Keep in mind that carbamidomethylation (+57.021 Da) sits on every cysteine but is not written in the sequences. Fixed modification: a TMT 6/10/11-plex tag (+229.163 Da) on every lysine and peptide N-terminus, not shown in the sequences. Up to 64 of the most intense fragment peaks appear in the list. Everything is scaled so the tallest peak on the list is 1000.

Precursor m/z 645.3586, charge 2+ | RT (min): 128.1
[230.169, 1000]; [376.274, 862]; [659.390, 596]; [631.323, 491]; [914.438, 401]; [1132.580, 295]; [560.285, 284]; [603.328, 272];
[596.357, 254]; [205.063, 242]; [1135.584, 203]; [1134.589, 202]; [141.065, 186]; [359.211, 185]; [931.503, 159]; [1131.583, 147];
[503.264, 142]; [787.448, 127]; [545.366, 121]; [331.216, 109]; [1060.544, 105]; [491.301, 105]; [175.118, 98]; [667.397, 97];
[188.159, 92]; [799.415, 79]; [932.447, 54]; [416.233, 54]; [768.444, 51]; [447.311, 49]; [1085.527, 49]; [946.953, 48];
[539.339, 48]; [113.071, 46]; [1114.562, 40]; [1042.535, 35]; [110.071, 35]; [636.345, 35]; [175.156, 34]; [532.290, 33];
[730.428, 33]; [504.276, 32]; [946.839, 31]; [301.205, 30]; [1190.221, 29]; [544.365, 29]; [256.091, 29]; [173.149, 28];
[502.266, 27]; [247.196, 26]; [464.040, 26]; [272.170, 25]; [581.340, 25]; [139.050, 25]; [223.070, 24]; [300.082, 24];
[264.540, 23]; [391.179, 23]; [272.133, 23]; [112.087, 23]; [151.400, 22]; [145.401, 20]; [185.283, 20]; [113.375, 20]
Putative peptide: EGSGAPADK
Confidence: almost certain, 99%
Formula: C49[13C]8H94N12[15N]2O19
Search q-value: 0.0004
Protein: PF6 protein (CHLRE_10g434400v5, Q9ATK5)
Location: 936-944
Matched peaks: 230.17 is tag ion, 376.27 is y1, 659.39 is y4, 631.32 is b5, 914.44 is b8, 560.29 is b4, 603.33 is a5, 359.21 is b1, 931.50 is y8, 503.26 is b3, 787.45 is y6, 331.22 is a1, 491.30 is y2, 799.42 is b7, 416.23 is b2, 636.35 is precursor-H2O(2+), 532.29 is a4, 730.43 is y5

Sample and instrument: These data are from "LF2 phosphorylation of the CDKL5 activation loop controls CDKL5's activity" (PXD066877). The sample was obtained from Chlamydomonas reinhardtii. The protease here was trypsin. Peptide fragmentation: HCD.